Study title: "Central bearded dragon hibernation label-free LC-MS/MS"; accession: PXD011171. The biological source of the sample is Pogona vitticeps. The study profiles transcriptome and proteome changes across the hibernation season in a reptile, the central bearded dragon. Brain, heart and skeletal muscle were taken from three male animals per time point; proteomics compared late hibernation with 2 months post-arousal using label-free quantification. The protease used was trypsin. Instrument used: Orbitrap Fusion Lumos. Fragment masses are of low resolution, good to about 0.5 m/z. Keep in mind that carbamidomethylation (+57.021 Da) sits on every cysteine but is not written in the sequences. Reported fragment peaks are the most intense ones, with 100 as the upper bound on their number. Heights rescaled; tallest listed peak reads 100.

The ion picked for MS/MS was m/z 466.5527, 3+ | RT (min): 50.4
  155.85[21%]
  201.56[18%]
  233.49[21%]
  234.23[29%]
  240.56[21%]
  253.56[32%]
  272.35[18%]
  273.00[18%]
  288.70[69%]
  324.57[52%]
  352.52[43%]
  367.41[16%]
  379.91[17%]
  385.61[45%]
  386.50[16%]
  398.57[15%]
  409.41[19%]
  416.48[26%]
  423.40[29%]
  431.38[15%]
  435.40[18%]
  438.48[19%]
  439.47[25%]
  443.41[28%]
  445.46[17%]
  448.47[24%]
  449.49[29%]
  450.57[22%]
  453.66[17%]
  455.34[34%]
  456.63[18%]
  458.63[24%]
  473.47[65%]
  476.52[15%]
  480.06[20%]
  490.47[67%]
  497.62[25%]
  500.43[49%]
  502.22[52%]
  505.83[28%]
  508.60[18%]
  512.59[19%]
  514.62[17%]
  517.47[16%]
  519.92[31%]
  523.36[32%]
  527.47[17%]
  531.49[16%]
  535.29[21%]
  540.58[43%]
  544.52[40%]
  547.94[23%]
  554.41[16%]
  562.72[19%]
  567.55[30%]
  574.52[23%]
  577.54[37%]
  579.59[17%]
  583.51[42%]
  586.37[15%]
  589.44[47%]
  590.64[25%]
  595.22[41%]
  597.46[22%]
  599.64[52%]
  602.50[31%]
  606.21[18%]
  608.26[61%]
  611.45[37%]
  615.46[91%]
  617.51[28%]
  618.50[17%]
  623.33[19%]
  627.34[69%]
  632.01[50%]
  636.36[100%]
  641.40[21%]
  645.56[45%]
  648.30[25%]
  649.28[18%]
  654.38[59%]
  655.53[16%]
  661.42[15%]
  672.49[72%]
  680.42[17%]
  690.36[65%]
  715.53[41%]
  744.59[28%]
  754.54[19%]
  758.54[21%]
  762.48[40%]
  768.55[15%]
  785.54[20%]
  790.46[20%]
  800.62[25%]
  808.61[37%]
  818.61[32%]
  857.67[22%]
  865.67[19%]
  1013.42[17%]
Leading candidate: RNDSYFDDIPR (confidence 99%)
Mass error: -0.6 ppm
Bond coverage: 5 of 10
From protein: Ankyrin repeat and sterile alpha motif domain-containing protein 1B isoform X8 (ANKS1B, A0ABM5GFB4)
Precursor neutral mass: 1396.636 Da
Residues whose order the peaks leave open: R1-S4, D8-I9, P10-R11
Identified fragments: 272.35 is y2, 367.41 is y3-H2O, 455.34 is b4-H2O, 473.47 is b4, 500.43 is y4, 615.46 is y5, 636.36 is b5, 762.48 is y6